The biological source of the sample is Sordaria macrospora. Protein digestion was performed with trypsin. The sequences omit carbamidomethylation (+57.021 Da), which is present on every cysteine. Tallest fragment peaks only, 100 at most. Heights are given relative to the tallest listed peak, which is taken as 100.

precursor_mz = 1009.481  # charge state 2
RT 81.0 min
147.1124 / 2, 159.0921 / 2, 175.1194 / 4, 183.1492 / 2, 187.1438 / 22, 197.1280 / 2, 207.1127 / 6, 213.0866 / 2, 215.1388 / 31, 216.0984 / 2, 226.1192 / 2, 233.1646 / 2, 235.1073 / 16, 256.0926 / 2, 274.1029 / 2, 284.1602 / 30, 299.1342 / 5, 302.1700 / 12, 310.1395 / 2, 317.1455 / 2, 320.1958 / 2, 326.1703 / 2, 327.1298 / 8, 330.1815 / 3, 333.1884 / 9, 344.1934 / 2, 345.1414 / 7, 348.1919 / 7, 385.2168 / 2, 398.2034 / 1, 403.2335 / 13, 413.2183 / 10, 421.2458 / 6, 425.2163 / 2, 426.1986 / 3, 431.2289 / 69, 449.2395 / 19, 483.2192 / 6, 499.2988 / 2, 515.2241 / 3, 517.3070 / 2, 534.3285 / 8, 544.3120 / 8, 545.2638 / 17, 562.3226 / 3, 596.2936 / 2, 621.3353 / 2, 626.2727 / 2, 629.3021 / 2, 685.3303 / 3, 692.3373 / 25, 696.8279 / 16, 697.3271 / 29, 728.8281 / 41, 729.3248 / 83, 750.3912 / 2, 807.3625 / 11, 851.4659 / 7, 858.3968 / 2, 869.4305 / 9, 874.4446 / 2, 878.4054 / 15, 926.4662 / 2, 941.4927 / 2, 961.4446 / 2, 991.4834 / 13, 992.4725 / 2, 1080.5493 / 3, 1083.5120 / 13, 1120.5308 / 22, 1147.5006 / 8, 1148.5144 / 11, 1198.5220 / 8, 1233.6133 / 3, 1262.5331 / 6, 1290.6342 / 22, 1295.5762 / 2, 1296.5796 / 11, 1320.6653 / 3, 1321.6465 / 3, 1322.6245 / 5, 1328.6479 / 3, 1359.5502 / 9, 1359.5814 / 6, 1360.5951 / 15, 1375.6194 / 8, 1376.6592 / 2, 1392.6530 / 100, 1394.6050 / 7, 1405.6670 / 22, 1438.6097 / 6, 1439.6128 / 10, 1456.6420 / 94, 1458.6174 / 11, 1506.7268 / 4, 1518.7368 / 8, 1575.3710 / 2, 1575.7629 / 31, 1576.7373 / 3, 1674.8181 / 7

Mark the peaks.
1456.6420 [y12] | 431.2289 [b4-H2O] | 728.8281 [y12^2] | 215.1388 [b2] | 1575.7629 [b14-H2O] | 284.1602 [b3-H2O] | 187.1438 [a2] | 449.2395 [b4] | 696.8279 [y12-CH4SO^2] | 1083.5120 [y9-CH4SO] | 302.1700 [b3] | 1439.6128 [y12-NH3] | 544.3120 [b5-H2O] | 1147.5006 [y9] | 534.3285 [a5] | 348.1919 [internal ISF] | 1438.6097 [y12-H2O] | 1262.5331 [y10] | 1359.5814 [y11] | 421.2458 [a4] | 175.1194 [y1] | 562.3226 [b5] | 330.1815 [internal ISF-H2O] | 685.3303 [y5] | 961.4446 [y7] | 197.1280 [b2-H2O] | 425.2163 [y3] | 310.1395 [internal PPD] | 621.3353 [y5-CH4SO]

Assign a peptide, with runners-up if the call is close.
TISFIPPDGEFELM[+15.9949]SYR
Certainty: 0.99
Likely also present: ESGAVGLDGLELADFPDTGR [z=2] - 274.1029 [b3] | 333.1884 [y3] | 345.1414 [b4] | 545.2638 [y5] | 692.3373 [y6] | 807.3625 [y7] | 878.4054 [y8] | 991.4834 [y9] | 1120.5308 [y10] | 1233.6133 [y11] | 1290.6342 [y12] | 1405.6670 [y13] | 1518.7368 [y14]